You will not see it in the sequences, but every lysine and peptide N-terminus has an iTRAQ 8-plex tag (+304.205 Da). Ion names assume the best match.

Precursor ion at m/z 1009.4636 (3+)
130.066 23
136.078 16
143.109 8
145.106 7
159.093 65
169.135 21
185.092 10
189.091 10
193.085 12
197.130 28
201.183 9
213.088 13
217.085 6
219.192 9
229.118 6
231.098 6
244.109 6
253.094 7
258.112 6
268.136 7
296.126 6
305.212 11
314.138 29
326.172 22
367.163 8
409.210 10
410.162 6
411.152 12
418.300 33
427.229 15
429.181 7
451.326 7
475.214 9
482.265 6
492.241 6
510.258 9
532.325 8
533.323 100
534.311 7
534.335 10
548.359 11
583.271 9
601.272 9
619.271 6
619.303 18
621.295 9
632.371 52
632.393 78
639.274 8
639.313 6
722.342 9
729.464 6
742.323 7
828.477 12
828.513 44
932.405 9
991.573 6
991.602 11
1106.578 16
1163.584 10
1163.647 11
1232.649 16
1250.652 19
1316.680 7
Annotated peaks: 136.078 is imm. Y; 159.093 is imm. W; 169.135 is int VP-CO; 185.092 is int PD-CO; 193.085 is y(2); 197.130 is int VP; 213.088 is int PD; 229.118 is int VE; 231.098 is int TE; 244.109 is int WG; 305.212 is cleaved tag; 326.172 is int PVE; 418.300 is b(1); 510.258 is int PDTPV; 533.323 is b(2); 601.272 is y(6)-H2O; 619.271 is int PVYDGS; 619.303 is y(6); 632.393 is b(3); 828.513 is b(5); 932.405 is y(9); 991.573 is b(6); 1163.647 is b(8); 1232.649 is b(9)-H2O; 1250.652 is b(9)
Top hit: IDVPVYDGSWTEWGANPDTPVETSS - 90%
Mods: only the fixed ones; Molecular formula: C128[13C]7H196N31[15N]O47; Error: -14.7 ppm; Explained intensity: 58%; Bond coverage: 10 of 24; Observed mass: 3025.369 Da; Residues whose order the peaks leave open: P4-V5, D7-G8, W10-N16, P17-T19, P20-T23

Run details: Sample origin: Arachis hypogaea. Recorded for this sample: run type: fraction series; material: shell; extract: high-pH reversed-phase peptide fraction; itraq channels: mixed treatment conditions. The sample was digested using trypsin. Source instrument: TripleTOF 5600.